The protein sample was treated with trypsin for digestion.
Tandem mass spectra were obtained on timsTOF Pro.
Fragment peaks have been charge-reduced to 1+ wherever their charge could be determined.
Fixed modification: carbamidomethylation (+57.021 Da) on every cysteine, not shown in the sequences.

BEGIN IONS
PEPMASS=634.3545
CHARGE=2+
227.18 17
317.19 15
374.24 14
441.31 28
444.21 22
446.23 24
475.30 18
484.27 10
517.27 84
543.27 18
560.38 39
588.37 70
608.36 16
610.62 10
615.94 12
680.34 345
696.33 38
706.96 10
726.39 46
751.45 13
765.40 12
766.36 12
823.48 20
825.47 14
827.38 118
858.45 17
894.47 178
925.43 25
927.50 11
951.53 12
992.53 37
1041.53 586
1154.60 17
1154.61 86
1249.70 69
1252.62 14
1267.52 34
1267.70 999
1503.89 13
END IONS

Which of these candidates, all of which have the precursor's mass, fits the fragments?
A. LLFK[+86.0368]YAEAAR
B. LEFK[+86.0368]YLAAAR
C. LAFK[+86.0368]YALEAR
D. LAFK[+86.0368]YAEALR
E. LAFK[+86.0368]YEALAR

Answer A: LLFK[+86.0368]YAEAAR.

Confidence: 90%
Fragment matches: b2 (227.18), y3 (317.19), b3 (374.24), y4 (446.23), y5 (517.27), a4 (560.38), b4 (588.37), y6 (680.34), b5 (751.45), y7 (894.47), b7 (951.53), y8 (1041.53), y9 (1154.61), parent (1267.70)